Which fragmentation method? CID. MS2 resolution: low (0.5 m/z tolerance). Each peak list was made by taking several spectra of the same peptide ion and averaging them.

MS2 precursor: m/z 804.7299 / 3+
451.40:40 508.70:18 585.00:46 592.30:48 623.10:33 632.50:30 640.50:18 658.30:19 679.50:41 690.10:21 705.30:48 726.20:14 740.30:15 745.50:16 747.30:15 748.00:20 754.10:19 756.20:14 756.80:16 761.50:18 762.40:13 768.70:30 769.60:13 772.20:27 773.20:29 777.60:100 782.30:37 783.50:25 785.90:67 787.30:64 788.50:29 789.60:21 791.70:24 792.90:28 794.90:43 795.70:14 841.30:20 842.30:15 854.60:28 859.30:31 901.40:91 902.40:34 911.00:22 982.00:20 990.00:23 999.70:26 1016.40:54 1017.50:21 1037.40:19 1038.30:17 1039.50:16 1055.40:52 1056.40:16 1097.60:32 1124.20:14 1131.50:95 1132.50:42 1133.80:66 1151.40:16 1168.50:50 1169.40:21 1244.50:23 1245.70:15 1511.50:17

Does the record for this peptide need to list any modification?
The answer is yes: carbamidomethylation on C17.

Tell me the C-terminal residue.
Lysine, K.

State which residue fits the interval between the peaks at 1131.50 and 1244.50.
Measured gap 113.00 versus residue mass 113.08: a match to leucine or isoleucine (L/I).

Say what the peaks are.
592.30 = y5, 705.30 = y6, 901.40 = y8, 451.40 = y8++, 1016.40 = y9, 508.70 = y9++, 1131.50 = y10, 1244.50 = y11, 623.10 = y11++, 679.50 = y12++, 777.60 = y14++, 999.70 = y18++, 658.30 = b5, 772.20 = b6, 859.30 = b7, 1055.40 = b9, 1168.50 = b10, 585.00 = b10++, 1511.50 = b13, 756.80 = b13++, 854.60 = b15++, 911.00 = b16++, 1133.80 = b20++, 787.30 = y7-NH3, 841.30 = b7-H2O, 1037.40 = b9-H2O, 632.50 = b11-H2O++, 747.30 = b13-H2O++, 982.00 = b17-H2O++, 902.40 = y8 isotope, 1017.50 = y9 isotope, 1056.40 = b9 isotope, 1132.50 = y10 isotope, 1169.40 = b10 isotope, 1245.70 = y11 isotope

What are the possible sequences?
EWVDQNSPVLLDDPVLC(cam)DVAK
P(correct): 0.99

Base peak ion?
m/z 777.60 is y14++: the last 14 residues (PVLLDDPVLCDVAK), charge 2+.